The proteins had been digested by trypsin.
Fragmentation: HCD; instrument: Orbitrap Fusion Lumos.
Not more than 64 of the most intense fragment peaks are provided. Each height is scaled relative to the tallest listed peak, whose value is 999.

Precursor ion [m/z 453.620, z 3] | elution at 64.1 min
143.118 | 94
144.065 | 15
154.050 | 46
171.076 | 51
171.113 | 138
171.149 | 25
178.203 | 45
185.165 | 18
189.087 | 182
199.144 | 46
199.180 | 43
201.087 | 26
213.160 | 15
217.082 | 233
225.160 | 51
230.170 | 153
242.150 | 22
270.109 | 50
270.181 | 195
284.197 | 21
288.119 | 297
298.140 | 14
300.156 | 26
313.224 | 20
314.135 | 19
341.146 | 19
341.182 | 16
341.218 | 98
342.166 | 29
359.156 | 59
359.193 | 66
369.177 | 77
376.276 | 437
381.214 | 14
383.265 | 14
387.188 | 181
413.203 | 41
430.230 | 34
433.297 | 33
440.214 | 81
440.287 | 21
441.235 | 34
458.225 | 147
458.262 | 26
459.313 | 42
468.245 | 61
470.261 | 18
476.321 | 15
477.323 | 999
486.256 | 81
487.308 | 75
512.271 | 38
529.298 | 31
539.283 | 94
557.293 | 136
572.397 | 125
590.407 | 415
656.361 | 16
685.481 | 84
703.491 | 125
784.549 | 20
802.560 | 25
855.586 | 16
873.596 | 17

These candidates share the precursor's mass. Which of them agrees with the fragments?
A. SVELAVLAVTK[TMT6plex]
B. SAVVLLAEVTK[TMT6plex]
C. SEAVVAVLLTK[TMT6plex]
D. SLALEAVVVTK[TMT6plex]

C, peptide SEAVVAVLLTK[TMT6plex].

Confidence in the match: very strong
Annotation:
376.28	y1
477.32	y2
590.41	y3
703.49	y4
802.56	y5
873.60	y6
217.08	b2
288.12	b3
387.19	b4
486.26	b5
557.29	b6
656.36	b7
459.31	y2-H2O
572.40	y3-H2O
685.48	y4-H2O
784.55	y5-H2O
855.59	y6-H2O
270.11	b3-H2O
369.18	b4-H2O
468.25	b5-H2O
539.28	b6-H2O
189.09	a2
359.19	a4
458.26	a5
529.30	a6
143.12	int. AV-CO
171.11	int. AV
171.15	int. VV-CO
185.17	int. VL-CO
199.14	int. VV
201.09	int. EA
213.16	int. VL
270.18	int. AVV
284.20	int. AVL
300.16	int. EAV
341.22	int. AVVA
383.27	int. VAVL
230.17	cleaved tag